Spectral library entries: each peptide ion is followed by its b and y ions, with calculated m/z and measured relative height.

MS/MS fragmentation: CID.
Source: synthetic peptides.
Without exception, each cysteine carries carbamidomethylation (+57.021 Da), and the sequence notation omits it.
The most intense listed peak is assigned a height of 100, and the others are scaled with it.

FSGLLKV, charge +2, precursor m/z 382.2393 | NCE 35
[118.086,5%] <y1+>, [235.108,46%] <b2+>,
[246.181,11%] <y2+>, [292.129,5%] <b3+>,
[323.700,8%] <b6++>, [359.265,23%] <y3+>,
[405.213,8%] <b4+>, [472.349,5%] <y4+>,
[518.297,15%] <b5+>, [529.371,100%] <y5+>,
[616.403,26%] <y6+>, [646.392,18%] <b6+>

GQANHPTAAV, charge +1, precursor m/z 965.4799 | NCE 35
[361.208,1%] <y4+>, [371.167,2%] <b4+>,
[458.261,13%] <y5+>, [508.226,81%] <b5+>,
[595.320,12%] <y6+>, [605.279,4%] <b6+>,
[706.327,10%] <b7+>, [709.363,7%] <y7+>,
[777.364,48%] <b8+>, [780.400,15%] <y8+>,
[848.401,100%] <b9+>

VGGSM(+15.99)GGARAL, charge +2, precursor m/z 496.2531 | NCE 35
[157.097,5%] <b2+>, [203.139,5%] <y2+>,
[214.119,4%] <b3+>, [272.664,2%] <y6++>,
[301.151,5%] <b4+>, [346.181,18%] <y7++>,
[359.240,18%] <y3+>, [389.697,15%] <y8++>,
[395.187,31%] <b9++>, [418.208,29%] <y9++>,
[430.277,59%] <y4+>, [446.719,50%] <y10++>,
[448.186,17%] <b5+>, [487.299,82%] <y5+>,
[544.320,100%] <y6+>, [562.229,2%] <b7+>,
[633.266,8%] <b8+>, [691.356,38%] <y7+>,
[778.388,10%] <y8+>, [789.367,11%] <b9+>,
[835.409,20%] <y9+>, [860.404,3%] <b10+>,
[892.431,25%] <y10+>

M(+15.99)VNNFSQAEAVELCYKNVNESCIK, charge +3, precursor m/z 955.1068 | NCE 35
[361.154,3%] <b3+>, [475.197,4%] <b4+>,
[507.260,3%] <y4+>, [546.279,2%] <y9++>,
[622.265,14%] <b5+>, [627.811,1%] <y10++>,
[636.302,1%] <y5+>, [707.826,3%] <y11++>,
[709.297,2%] <b6+>, [750.345,5%] <y6+>,
[764.368,8%] <y12++>, [828.890,6%] <y13++>,
[837.356,2%] <b7+>, [849.413,3%] <y7+>,
[878.424,9%] <y14++>, [908.393,3%] <b8+>,
[913.942,17%] <y15++>, [963.456,3%] <y8+>,
[978.464,14%] <y16++>, [1013.982,29%] <y17++>,
[1057.488,2%] <b18++>, [1078.012,16%] <y18++>,
[1091.551,3%] <y9+>, [1108.473,2%] <b10+>,
[1114.509,2%] <b19++>, [1121.528,100%] <y19++>,
[1179.031,1%] <b20++>, [1195.062,36%] <y20++>,
[1207.541,2%] <b11+>, [1252.083,33%] <y21++>,
[1254.615,7%] <y10+>, [1302.562,2%] <b22++>,
[1309.105,69%] <y22++>, [1359.104,3%] <b23++>,
[1414.645,1%] <y11+>